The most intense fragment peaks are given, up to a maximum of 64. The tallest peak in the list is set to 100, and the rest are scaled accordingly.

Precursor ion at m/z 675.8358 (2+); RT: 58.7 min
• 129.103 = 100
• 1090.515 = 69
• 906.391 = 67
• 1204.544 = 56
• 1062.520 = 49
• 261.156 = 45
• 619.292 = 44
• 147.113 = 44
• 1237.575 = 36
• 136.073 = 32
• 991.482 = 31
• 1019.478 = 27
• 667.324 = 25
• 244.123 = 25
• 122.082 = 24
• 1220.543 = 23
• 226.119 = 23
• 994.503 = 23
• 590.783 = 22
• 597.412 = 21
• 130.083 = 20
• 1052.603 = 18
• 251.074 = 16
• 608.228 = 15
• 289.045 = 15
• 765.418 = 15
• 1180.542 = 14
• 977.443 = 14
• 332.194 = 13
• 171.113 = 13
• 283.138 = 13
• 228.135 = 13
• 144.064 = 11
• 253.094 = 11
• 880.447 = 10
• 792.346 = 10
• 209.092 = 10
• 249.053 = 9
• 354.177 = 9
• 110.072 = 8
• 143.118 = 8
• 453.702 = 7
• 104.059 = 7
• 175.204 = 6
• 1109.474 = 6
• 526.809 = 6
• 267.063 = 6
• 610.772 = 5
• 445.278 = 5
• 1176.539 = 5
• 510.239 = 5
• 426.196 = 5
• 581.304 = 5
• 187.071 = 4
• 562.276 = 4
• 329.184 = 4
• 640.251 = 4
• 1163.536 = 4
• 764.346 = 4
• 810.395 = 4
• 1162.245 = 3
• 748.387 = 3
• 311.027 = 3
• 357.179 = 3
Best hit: LGGENDALNLANK with a sodium ion in place of a proton (+21.982 Da) (unlocalised)
Probability correct: 0.90
Alternative assignments: none found
Observed mass: 1349.657 Da
Peak labels:
129.10 → y(1)-H2O+
143.12 → a(2)+
147.11 → y(1)+
171.11 → b(2)+
187.07 → int. GE
228.14 → b(3)+
261.16 → y(2)+
329.18 → a(4)+
332.19 → y(3)+
357.18 → b(4)+
445.28 → y(4)+
562.28 → y(10)++
590.78 → y(11)++
608.23 → b(6)+
610.77 → y(12)-NH3++
619.29 → y(12)++
667.32 → prec-NH3++
792.35 → b(8)+
880.45 → y(8)+
906.39 → b(9)+
991.48 → a(10)+
994.50 → y(9)+
1019.48 → b(10)+
1062.52 → a(11)+
1090.52 → b(11)+
1163.54 → y(11)-NH3+
1180.54 → y(11)+
1204.54 → b(12)+
1220.54 → y(12)-NH3+
1237.58 → y(12)+

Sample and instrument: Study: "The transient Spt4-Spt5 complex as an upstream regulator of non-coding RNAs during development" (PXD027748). The sample under study is from Paramecium tetraurelia. Anti-FLAG M2 agarose immunoprecipitation from whole-cell lysates, glycine or 3xFLAG peptide elution; TCEP reduction, MMTS blocking, trypsin digestion; nanoACQUITY RP-18 nano-LC, 160 min ACN gradient, Q Exactive data-dependent MS/MS. Conditions of this sample: material: whole-cell extract; time: beginning of sexual cycle (meiosis); medium: WGP medium, then starved; extract: anti-FLAG immunoprecipitate. The proteins had been digested by trypsin. Mass spectrometer: Q Exactive.